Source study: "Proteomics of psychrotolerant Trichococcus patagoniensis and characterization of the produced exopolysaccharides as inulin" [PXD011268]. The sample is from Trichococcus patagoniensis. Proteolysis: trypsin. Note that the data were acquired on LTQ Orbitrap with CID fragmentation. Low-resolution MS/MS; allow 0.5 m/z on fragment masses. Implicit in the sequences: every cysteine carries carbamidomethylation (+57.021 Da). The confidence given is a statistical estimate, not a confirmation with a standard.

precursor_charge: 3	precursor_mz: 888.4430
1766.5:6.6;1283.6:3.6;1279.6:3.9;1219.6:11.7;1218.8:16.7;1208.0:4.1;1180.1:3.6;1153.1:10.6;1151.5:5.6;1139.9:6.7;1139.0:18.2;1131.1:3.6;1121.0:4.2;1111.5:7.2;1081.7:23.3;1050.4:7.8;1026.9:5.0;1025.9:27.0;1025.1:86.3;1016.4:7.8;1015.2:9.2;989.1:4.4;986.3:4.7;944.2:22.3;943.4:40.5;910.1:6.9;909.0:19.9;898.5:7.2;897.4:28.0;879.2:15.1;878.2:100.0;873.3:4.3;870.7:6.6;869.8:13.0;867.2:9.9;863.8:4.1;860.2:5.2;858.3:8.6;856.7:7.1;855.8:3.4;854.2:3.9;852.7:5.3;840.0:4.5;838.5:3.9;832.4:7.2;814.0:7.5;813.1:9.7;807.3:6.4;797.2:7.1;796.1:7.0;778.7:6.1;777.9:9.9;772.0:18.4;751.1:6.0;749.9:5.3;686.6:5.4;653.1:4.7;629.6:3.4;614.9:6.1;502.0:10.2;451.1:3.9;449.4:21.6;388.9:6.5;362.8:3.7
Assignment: LICDIYMPDGTPFAGDPRNNLKR
Certainty: 90%
Modified residues: only the fixed ones | Calculated mass: 2662.2996 Da | Error: +2.8 ppm | Backbone bonds with an ion: 9 of 22 | From protein: Glutamine synthetase (C8U37_111101, A0A2T5IJL2) | Measured neutral mass: 2662.307 Da
Ions assigned:
1766.5:6.6 (b16);1283.6:3.6 (unknown);1279.6:3.9 (b11);1219.6:11.7 (unknown);1218.8:16.7 (y21++);1208.0:4.1 (unknown);1180.1:3.6 (unknown);1153.1:10.6 (unknown);1151.5:5.6 (unknown);1139.9:6.7 (unknown);1139.0:18.2 (y20++);1131.1:3.6 (unknown);1121.0:4.2 (unknown);1111.5:7.2 (unknown);1081.7:23.3 (y19++);1050.4:7.8 (unknown);1026.9:5.0 (unknown);1025.9:27.0 (unknown);1025.1:86.3 (y18++);1016.4:7.8 (unknown);1015.2:9.2 (unknown);989.1:4.4 (unknown);986.3:4.7 (unknown);944.2:22.3 (unknown);943.4:40.5 (y17++);910.1:6.9 (b7 13C);909.0:19.9 (b7);898.5:7.2 (y7 13C);897.4:28.0 (y7);879.2:15.1 (unknown);878.2:100.0 (y16++);873.3:4.3 (unknown);870.7:6.6 (unknown);869.8:13.0 (unknown);867.2:9.9 (unknown);863.8:4.1 (unknown);860.2:5.2 (unknown);858.3:8.6 (unknown);856.7:7.1 (unknown);855.8:3.4 (unknown);854.2:3.9 (unknown);852.7:5.3 (unknown);840.0:4.5 (unknown);838.5:3.9 (unknown);832.4:7.2 (unknown);814.0:7.5 (unknown);813.1:9.7 (y21+++);807.3:6.4 (unknown);797.2:7.1 (unknown);796.1:7.0 (unknown);778.7:6.1 (unknown);777.9:9.9 (unknown);772.0:18.4 (y14++);751.1:6.0 (unknown);749.9:5.3 (unknown);686.6:5.4 (unknown);653.1:4.7 (unknown);629.6:3.4 (unknown);614.9:6.1 (unknown);502.0:10.2 (b4);451.1:3.9 (unknown);449.4:21.6 (y7++);388.9:6.5 (unknown);362.8:3.7 (unknown)